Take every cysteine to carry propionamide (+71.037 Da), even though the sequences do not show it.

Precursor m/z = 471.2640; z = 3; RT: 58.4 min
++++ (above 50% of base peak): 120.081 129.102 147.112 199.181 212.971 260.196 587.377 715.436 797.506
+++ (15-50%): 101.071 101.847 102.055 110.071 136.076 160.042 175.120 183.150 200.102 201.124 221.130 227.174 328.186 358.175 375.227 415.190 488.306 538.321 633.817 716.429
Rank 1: TGQQAEPLVIDLK (99%)
Molecular formula: C62H106N16O21
Theoretical neutral mass: 1410.7718 Da
Mass error: -1.2 ppm
Intensity explained: 42%
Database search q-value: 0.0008
Protein's organism: Bos taurus
Observed mass: 1410.770 Da
Order taken from the database: T1-Q4, A5-E6, P7-L8
Fragment annotation: 101.071 (imm. Q); 102.055 (imm. E); 129.102 (y1-H2O); 147.112 (y1); 260.196 (y2); 328.186 (internal-VID); 375.227 (y3); 415.190 (b4); 488.306 (y4); 538.321 (internal-PLVID); 587.377 (y5); 797.506 (y7)

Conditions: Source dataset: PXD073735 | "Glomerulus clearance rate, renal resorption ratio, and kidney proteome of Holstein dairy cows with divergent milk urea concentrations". Organism(s): Bos taurus. Sample details: strain: German Holstein; material: kidney cortex and medulla; medium: total mixed ration, 15% crude protein. Digestion of the proteins employed trypsin. Mass spectrometer used: Q Exactive HF.